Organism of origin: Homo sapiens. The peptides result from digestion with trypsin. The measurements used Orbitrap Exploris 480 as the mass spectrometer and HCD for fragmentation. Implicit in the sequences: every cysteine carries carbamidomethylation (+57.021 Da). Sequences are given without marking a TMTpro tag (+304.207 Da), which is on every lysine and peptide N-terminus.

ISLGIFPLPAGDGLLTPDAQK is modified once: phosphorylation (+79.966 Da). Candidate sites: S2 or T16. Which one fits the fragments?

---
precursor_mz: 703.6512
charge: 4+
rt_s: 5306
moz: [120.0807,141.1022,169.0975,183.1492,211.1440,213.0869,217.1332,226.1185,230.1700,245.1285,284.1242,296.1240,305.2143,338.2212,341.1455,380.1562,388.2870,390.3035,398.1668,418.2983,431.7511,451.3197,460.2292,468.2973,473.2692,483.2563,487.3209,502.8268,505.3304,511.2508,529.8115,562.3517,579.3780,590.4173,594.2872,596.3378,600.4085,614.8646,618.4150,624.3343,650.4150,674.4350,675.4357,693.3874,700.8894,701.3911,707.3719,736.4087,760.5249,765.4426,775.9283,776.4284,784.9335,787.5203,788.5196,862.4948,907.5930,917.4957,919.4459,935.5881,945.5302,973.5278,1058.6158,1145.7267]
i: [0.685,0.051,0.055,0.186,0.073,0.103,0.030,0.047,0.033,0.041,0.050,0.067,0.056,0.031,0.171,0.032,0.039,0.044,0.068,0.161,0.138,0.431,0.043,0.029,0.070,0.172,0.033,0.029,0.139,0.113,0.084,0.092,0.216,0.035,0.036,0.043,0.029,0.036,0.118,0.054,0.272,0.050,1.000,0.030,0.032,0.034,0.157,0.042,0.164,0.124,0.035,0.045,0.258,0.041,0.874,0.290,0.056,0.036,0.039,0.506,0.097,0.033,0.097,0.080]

Answer: T16 (ISLGIFPLPAGDGLLT(+79.97)PDAQK). On the basis of b4 at 675.4357, b5 at 788.5196 and b6 at 935.5881, the site that fits is T16, not S2.

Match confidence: 0.90
Matched peaks:
| m/z | ion |
|---|---|
| 675.4357 | b4 |
| 788.5196 | b5 |
| 120.0807 | F immonium |
| 935.5881 | b6 |
| 451.3197 | y1 |
| 862.4948 | y5 |
| 650.4150 | y3 |
| 784.9335 | y13-H3PO4++ |
| 579.3780 | y2 |
| 183.1492 | PL-CO internal |
| 341.1455 | PAGD internal |
| 760.5249 | a5 |
| 418.2983 | b1 |
| 505.3304 | b2 |
| 431.7511 | y5++ |
| 765.4426 | y4 |
| 618.4150 | b3 |
| 511.2508 | PAGDGL internal |
| 213.0869 | PD internal |
| 1058.6158 | y7-H3PO4 |
| 945.5302 | y6-H3PO4 |
| 562.3517 | y2-NH3 |
| 529.8115 | y7-H3PO4++ |
| 1145.7267 | b8 |
| 211.1440 | PL internal |
| 473.2692 | y6-H3PO4++ |
| 398.1668 | PAGDG internal |
| 907.5930 | a6 |
| 305.2143 | tag ion |
| 169.0975 | PA internal |
| 141.1022 | PA-CO internal |
| 284.1242 | PDA internal |
| 226.1185 | PAG internal |
| 390.3035 | a1 |
| 736.4087 | y12-H3PO4++ |
| 245.1285 | FP internal |
| 614.8646 | y9-H3PO4++ |
| 590.4173 | a3 |
| 701.3911 | y11-H3PO4++ 13C |
| 487.3209 | b2-H2O |
| 700.8894 | y11-H3PO4++ |
| 217.1332 | FP-CO internal |
| 600.4085 | b3-H2O |